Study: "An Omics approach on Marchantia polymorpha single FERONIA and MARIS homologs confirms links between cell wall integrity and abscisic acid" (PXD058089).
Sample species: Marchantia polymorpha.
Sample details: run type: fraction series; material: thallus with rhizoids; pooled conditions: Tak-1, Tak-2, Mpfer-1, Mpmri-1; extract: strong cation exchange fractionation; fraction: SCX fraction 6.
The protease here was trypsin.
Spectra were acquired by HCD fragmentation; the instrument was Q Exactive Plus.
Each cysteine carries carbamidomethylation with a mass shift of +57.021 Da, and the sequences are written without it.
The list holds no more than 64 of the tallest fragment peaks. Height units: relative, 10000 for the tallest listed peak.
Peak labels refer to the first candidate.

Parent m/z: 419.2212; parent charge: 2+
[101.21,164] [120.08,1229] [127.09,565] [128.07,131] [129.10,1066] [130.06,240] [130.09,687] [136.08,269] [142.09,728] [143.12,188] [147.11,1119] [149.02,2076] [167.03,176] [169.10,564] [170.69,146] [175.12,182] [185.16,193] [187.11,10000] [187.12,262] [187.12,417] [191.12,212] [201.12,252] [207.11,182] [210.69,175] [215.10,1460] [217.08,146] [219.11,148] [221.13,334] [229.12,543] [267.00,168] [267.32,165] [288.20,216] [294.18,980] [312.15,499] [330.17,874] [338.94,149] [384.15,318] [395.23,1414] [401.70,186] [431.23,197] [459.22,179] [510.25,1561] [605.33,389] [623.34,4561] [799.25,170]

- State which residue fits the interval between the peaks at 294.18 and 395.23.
  A difference of 101.05 is observed; it matches threonine (T), residue mass 101.05.

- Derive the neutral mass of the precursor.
  Neutral mass: 836.428 Da; formula: (m/z − 1.00728) × 2.

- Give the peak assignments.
  147.11 -> y1, 294.18 -> y2, 395.23 -> y3, 510.25 -> y4, 623.34 -> y5, 215.10 -> b2, 129.10 -> y1-H2O, 130.09 -> y1-NH3, 605.33 -> y5-H2O, 187.11 -> a2, 201.12 -> int LD-CO, 217.08 -> int DT, 229.12 -> int LD, 312.15 -> int LDT-H2O, 330.17 -> int LDT, 120.08 -> Imm-F

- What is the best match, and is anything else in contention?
  DVLDTFK 0.99

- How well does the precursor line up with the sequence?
  The deviation from the calculated m/z of 419.2213 is -0.2 ppm.

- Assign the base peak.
  At m/z 187.11: a2, corresponding to the first 2 residues (DV), charge 1+, minus CO.